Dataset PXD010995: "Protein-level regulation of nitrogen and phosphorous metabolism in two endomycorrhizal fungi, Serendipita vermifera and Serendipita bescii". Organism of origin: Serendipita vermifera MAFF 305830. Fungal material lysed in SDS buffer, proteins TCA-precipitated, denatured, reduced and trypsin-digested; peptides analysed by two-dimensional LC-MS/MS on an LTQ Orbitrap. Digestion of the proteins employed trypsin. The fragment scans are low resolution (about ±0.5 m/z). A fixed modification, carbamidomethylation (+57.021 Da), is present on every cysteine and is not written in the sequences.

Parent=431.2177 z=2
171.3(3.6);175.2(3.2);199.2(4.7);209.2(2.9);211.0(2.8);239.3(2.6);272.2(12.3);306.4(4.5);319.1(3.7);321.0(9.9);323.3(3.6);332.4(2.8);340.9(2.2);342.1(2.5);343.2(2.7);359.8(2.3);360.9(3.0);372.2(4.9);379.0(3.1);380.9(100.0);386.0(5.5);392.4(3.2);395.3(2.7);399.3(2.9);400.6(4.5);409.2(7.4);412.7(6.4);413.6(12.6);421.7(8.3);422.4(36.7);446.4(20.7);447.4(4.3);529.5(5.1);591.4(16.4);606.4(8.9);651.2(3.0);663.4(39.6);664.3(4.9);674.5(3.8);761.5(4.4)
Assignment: TPGCGTLR
Assignment confidence: high, 99%
Mods: only the fixed ones
Matched intensity: 60%
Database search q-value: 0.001
Protein: Tyrosinase copper-binding domain-containing protein (M408DRAFT_291746, A0A0C3ASP0)
Residues: 77-84
Taxon: Serendipita vermifera
Neutral mass: 860.421 Da
Peak assignments: {"a2": 171.3, "y1": 175.2, "b2": 199.2, "y7²⁺": 380.9, "p-H2O²⁺": 422.4, "y4": 446.4, "y4 M+1": 447.4, "y5": 606.4, "y6": 663.4, "y6 M+1": 664.3}